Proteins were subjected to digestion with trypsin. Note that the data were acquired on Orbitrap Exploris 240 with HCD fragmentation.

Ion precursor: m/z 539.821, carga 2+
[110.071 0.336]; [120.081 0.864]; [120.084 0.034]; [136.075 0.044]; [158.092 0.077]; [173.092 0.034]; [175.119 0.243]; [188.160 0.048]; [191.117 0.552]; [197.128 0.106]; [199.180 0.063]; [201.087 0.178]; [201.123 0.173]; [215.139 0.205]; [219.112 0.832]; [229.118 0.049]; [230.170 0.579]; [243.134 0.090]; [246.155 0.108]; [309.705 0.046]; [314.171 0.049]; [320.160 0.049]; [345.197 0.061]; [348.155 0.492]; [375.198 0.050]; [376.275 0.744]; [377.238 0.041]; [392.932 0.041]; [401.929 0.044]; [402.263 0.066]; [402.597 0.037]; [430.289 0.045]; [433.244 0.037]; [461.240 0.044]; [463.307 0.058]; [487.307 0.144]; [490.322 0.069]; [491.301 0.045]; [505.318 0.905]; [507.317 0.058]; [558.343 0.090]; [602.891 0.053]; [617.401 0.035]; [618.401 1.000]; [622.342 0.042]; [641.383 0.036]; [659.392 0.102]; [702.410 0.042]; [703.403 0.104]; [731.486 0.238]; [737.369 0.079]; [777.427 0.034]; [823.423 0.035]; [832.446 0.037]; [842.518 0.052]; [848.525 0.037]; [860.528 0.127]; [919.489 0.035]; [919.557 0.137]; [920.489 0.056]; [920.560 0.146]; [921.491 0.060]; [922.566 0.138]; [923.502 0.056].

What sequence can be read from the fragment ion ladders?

The neutral mass calculated from the precursor m/z 539.821 and charge 2+ is 1077.627 Da.

y ladder as read from the C-terminus, with water plus a proton (19.018) as the base:
y1 376.275: +357.257 = K(+229.16)
y2 505.318: +129.043 = E
y3 618.401: +113.083 = L/I
y4 731.486: +113.085 = L/I
y5 860.528: +129.042 = E
End of the y ladder to MH+: 218.11 = possibly A + F (order not shown)

b ions: N-terminus first, starting mass one proton (1.007):
b2 219.112: +218.105 = possibly A + F (order not shown)
b3 348.155: +129.043 = E
b4 461.240: +113.085 = L/I
Gap from the last b ion to MH+ - H2O: 599.38 = residues left unassigned

Putting the steps together: (218.105 Da)ELLEK[+229.1629]. This is not a full sequence. Any L could be I.

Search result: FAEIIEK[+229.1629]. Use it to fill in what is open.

FA weighs 218.106, for the gap of 218.105.
Whole peptide: calculated 1077.627 Da, measured 1077.627.

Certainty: secure, 98%
Identified fragments:
120.08,imm(F)
173.09,int. AE-CO
191.12,a2
201.09,int. AE
215.14,int. EI-CO
219.11,b2
230.17,tag ion
243.13,int. EI
314.17,int. AEI
320.16,a3
348.16,b3
376.28,y1
433.24,a4
461.24,b4
487.31,y2-H2O
505.32,y2
618.40,y3
731.49,y4
842.52,y5-H2O
860.53,y5